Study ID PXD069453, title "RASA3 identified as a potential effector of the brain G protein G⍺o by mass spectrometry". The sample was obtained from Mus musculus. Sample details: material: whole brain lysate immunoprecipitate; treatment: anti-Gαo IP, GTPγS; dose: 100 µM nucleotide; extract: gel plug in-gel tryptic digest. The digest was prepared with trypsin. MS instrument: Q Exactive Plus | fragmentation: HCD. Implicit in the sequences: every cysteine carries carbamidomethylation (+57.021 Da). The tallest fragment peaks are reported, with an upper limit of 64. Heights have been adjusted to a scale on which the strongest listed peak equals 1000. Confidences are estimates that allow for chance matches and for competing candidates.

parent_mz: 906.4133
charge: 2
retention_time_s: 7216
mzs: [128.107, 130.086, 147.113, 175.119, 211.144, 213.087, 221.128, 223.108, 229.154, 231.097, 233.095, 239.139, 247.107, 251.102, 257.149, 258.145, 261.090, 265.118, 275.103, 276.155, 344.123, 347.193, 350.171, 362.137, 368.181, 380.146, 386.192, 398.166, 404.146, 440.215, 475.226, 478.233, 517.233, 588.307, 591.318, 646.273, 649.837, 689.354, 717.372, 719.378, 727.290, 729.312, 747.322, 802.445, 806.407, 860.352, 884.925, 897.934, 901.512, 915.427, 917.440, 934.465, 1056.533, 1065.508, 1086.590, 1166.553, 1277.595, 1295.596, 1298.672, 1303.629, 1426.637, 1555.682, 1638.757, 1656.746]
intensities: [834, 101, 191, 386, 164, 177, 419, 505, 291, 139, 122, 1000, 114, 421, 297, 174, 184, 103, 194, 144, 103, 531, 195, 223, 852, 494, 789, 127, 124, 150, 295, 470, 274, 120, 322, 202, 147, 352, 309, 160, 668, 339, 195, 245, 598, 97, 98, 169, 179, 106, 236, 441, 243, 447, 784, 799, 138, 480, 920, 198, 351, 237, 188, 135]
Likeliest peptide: [+42.0106]-LTEMETMQSQLMAEK
ID confidence: probable, 90%
Not ruled out: none
Calculated monoisotopic mass: 1810.8151 Da; Error: -1.7 ppm; Share of listed intensity explained: 58%; Organism: Mus musculus; Precursor neutral mass: 1810.812 Da; Residues whose order the peaks leave open: L1-T2
Fragment matches: 147.11: y1 | 276.16: y2 | 347.19: y3 | 478.23: y4 | 591.32: y5 | 719.38: y6 | 806.41: y7 | 934.47: y8 | 1065.51: y9 | 1166.55: y10 | 1295.60: y11 | 1426.64: y12 | 1555.68: y13 | 257.15: b2 | 386.19: b3 | 517.23: b4 | 646.27: b5 | 747.32: b6 | 130.09: y1-NH3 | 258.15: y2-H2O | 917.44: y8-NH3 | 1277.60: y11-H2O | 239.14: b2-H2O | 368.18: b3-H2O | 729.31: b6-H2O | 860.35: b7-H2O | 128.11: a1 | 229.15: a2 | 213.09: int(TE-H2O) | 231.10: int(TE) | 233.10: int(TM) | 261.09: int(EM) | 362.14: int(TEM)